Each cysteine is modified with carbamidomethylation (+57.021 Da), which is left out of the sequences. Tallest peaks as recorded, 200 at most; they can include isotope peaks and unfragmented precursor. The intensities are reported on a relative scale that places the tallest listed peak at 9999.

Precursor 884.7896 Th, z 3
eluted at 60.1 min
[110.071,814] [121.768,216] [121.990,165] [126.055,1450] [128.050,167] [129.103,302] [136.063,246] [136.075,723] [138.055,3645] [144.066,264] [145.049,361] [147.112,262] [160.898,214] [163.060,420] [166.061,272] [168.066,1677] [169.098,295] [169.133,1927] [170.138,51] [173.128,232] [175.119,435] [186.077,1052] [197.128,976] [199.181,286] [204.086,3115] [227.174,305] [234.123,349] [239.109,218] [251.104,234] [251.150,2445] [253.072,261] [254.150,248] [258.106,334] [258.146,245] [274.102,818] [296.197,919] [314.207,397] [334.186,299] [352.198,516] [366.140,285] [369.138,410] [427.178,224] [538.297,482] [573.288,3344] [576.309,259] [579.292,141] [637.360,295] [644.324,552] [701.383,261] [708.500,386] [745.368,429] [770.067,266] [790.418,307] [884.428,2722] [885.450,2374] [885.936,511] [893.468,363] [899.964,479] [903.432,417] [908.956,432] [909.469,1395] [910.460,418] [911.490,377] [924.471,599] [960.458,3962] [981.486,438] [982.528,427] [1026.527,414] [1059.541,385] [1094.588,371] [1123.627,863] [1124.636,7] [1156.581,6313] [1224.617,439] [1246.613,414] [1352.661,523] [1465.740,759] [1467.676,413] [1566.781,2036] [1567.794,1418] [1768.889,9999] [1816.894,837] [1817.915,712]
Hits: {"LLSMPVGGGVAVSADAAPVGGTTAPAEEK": "probable, 90%"}
Formula: C114H190N30O40S | Share of listed intensity explained: 28% | Taxon: Apis mellifera | Neutral mass: 2651.347 Da | Residues the ladder does not order: M4-V10, V12-A17, G21-T22, P25-E28
Labelled peaks:
147.112  y1
573.288  y5
644.324  y6
745.368  y7
903.432  y9
960.458  y10
1059.541  y11
1156.581  y12
227.174  b2
314.207  b3
911.490  b10
982.528  b11
129.103  y1-18
258.146  y2-18
1467.676  y16-17
296.197  b3-18
199.181  a2
254.150  internal-PVG
258.106  internal-ADA
274.102  internal-SAD
427.178  internal-PAEE

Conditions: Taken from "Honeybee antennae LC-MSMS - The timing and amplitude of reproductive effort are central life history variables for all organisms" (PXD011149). Sample organism: Apis mellifera. Digestion enzyme: trypsin. Instrument = Q Exactive.